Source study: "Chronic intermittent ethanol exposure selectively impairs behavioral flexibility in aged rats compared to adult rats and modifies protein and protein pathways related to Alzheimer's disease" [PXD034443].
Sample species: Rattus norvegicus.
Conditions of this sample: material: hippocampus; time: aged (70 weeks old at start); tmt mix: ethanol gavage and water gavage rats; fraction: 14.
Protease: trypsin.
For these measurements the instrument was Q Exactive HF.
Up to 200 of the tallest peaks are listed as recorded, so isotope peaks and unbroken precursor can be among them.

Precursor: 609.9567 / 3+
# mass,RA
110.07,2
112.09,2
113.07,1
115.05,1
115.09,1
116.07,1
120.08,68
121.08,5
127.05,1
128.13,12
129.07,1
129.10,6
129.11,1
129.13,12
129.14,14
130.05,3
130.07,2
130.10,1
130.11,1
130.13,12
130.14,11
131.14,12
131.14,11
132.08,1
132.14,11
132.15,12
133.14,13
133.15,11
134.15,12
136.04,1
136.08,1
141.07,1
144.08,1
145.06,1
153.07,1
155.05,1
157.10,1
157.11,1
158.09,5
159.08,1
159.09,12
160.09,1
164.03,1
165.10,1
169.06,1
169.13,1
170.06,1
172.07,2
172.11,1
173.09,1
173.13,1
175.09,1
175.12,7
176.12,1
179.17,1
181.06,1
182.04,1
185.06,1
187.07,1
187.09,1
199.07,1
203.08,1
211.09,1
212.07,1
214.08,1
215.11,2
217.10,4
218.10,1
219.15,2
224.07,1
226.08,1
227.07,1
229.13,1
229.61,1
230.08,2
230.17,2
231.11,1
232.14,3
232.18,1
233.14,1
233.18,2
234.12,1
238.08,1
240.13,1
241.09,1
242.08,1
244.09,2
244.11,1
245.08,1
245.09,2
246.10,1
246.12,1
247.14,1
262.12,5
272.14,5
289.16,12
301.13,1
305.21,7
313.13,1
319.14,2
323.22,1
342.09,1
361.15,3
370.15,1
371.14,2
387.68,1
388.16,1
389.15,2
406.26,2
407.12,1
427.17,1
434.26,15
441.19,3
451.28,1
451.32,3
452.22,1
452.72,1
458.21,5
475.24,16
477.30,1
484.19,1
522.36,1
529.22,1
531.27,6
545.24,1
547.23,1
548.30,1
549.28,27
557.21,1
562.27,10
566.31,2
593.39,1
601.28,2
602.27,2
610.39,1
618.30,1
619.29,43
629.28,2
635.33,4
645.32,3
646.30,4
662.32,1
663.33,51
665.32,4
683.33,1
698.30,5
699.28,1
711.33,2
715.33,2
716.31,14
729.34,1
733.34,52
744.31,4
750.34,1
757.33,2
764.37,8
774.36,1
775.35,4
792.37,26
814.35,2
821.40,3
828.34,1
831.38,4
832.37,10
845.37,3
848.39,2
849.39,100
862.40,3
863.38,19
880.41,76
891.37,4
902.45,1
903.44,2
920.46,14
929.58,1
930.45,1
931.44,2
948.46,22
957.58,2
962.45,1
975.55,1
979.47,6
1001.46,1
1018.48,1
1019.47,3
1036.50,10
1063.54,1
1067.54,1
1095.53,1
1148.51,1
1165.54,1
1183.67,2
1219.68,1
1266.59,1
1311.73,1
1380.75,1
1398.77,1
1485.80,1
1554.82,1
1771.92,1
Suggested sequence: (tmtpro)-EDNEGVFNGSWGGR
Estimated probability: 99%
Calculated monoisotopic mass: 1826.8508 Da
Mass error: -1.4 ppm
Intensity explained: 88%
Bond coverage: 13 of 13
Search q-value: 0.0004
Protein: Alpha-aminoadipic semialdehyde dehydrogenase (Aldh7a1, Q64057)
Taxon: Rattus norvegicus
Neutral mass: 1826.848 Da
Stretches of unproven order: none
Labelled peaks: 112.09 R-NH3 immonium, 115.05 internal GG, 120.08 F immonium, 121.08 F immonium 13C, 127.05 internal GS-H2O, 128.13 reporter, 129.10 internal GV-CO, 129.11 R immonium, 129.13 reporter, 129.14 reporter, 130.13 reporter, 130.14 reporter, 131.14 reporter, 131.14 reporter, 132.14 reporter, 132.15 reporter, 133.14 reporter, 133.15 reporter, 134.15 reporter, 144.08 internal NG-CO, 145.06 internal GS, 157.10 internal GV, 157.11 y1-H2O, 158.09 y1-NH3, 159.08 internal EG-CO, 159.09 W immonium, 160.09 W immonium 13C, 169.06 internal EG-H2O, 172.07 internal NG, 175.12 y1, 176.12 y1 13C, 187.07 internal EG, 215.11 y2-NH3, 219.15 internal VF-CO, 226.08 internal NE-H2O, 229.61 y4-NH3 2+, 230.08 internal DN, 232.14 y2, 233.14 y2 13C, 234.12 internal FN-CO, 244.09 internal NE, 244.11 internal WG, 247.14 internal VF, 262.12 internal FN, 272.14 y3-NH3, 289.16 y3, 301.13 internal WGG, 305.21 intact tag, 319.14 internal FNG, 388.16 internal GSWG, 406.26 a1, 434.26 b1, 458.21 y4-NH3, 475.24 y4, 531.27 b2-H2O, 545.24 y5-NH3, 549.28 b2, 562.27 y5, 601.28 y6-H2O, 602.27 y6-NH3, 619.29 y6, 635.33 a3, 645.32 b3-H2O, 646.30 b3-NH3, 663.33 b3, 715.33 y7-H2O, 716.31 y7-NH3, 733.34 y7, 764.37 a4, 774.36 b4-H2O, 775.35 b4-NH3, 792.37 b4, 821.40 a5, 831.38 b5-H2O, 832.37 b5-NH3, 849.39 b5, 862.40 y8-H2O, 863.38 y8-NH3, 880.41 y8, 920.46 a6, 930.45 b6-H2O, 931.44 b6-NH3, 948.46 b6, 962.45 y9-NH3, 979.47 y9, 1018.48 y10-H2O, 1019.47 y10-NH3, 1036.50 y10, 1067.54 a7, 1095.53 b7, 1148.51 y11-NH3, 1165.54 y11, 1266.59 b9